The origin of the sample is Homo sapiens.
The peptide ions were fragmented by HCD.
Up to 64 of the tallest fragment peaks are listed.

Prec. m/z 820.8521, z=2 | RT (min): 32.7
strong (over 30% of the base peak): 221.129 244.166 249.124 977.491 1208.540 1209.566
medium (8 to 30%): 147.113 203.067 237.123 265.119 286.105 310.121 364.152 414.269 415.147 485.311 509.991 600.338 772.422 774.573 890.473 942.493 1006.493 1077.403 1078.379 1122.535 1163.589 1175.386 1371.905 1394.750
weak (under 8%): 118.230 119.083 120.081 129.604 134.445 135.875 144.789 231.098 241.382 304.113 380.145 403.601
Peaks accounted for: 147.11 y_1, 203.07 b_2, 244.17 y_2, 286.11 b_3-18, 304.11 b_3, 414.27 y_4, 415.15 b_4-18, 485.31 y_5, 600.34 y_6, 772.42 y_8, 942.49 y_10-64, 1006.49 y_10, 1208.54 y_12
Peptide call: SDTESDSM[Oxidation]TADAGLPK
Match probability: 0.99
Mods: oxidation on M8
Elemental formula: C64H105N17O31S
Explained intensity: 40%
Organism: Homo sapiens